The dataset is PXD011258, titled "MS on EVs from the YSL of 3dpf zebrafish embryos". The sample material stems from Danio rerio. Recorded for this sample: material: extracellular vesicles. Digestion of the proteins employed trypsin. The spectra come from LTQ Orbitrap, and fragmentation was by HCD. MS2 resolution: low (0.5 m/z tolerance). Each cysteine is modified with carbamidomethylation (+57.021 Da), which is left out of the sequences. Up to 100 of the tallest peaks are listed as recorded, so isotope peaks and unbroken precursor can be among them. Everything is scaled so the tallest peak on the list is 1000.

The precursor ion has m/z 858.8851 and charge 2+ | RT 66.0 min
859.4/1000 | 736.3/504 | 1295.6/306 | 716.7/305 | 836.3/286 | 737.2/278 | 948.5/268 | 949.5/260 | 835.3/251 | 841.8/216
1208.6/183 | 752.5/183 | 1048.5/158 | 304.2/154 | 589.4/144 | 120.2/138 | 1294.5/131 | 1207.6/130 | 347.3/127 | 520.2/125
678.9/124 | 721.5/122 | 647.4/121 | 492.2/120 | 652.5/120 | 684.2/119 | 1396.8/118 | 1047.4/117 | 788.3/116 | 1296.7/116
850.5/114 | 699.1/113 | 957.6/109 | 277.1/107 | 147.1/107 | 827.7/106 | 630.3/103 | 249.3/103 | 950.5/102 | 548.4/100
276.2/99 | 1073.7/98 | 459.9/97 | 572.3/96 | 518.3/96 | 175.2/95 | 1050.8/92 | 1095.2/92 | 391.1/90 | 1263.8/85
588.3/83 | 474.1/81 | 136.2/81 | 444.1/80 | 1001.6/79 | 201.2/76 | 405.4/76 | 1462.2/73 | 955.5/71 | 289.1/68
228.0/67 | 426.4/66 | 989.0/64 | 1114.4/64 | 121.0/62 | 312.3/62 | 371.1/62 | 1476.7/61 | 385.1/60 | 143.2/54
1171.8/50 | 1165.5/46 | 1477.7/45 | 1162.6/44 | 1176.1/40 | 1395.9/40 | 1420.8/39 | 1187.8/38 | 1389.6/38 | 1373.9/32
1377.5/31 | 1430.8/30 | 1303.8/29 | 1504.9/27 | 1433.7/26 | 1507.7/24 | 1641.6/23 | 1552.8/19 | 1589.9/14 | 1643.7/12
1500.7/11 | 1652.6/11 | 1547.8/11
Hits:
* SSFTSCVLVSEEDEK | 99%
Formula: C71H113N17O30S | Calculated mass: 1715.7560 Da | Cleavages seen: 9 of 14 | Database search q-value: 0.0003 | From protein: Fructose-1,6-bisphosphatase 1 (fbp1b, Q7T337) | Precursor neutral mass: 1715.756 Da | Order not shown by the fragments: S1-T4, S10-E11, E14-K15
Peak identities:
147.1	y1 or a2
276.2	y2
304.2	b3-H2O
391.1	y3
492.2	b5-H2O
520.2	y4
736.3	y6
737.2	y6 iso1
835.3	y7
948.5	y8
1047.4	y9
1207.6	y10
1294.5	y11
1377.5	y12-H2O
1552.8	b14-H2O